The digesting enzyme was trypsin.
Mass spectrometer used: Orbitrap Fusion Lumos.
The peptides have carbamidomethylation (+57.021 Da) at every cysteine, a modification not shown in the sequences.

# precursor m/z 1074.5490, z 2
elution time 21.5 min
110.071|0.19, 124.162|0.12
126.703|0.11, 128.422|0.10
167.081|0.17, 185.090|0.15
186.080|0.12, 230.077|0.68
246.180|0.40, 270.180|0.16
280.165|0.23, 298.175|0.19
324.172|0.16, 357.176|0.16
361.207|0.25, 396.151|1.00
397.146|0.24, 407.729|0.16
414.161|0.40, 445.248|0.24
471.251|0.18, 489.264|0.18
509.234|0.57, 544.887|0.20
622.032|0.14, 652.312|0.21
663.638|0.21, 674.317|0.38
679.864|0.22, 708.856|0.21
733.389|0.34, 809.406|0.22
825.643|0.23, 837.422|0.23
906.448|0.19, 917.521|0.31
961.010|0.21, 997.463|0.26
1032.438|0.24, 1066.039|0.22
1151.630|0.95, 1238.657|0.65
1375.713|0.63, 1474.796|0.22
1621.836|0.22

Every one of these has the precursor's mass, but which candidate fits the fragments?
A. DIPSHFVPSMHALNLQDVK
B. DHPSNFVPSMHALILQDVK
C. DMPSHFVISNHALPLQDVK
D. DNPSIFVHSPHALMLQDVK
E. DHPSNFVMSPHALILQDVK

D. Counting the matched b and y ions gives 3 for A, 3 for B, 3 for C, 14 for D and 3 for E.

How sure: 0.99
Marked peaks: 110.071 immonium H, 167.081 int PS-18, 185.090 int PS, 230.077 b2, 246.180 y2, 280.165 int PSI-18, 298.175 int PSI, 357.176 int LQD, 361.207 y3, 396.151 b4-18, 414.161 b4, 471.251 y4-18, 489.264 y4, 509.234 b5-18, 674.317 b6, 733.389 y6, 917.521 y8, 997.463 b9, 1066.039 parent-17^2+, 1151.630 y10, 1238.657 y11, 1375.713 y12, 1474.796 y13, 1621.836 y14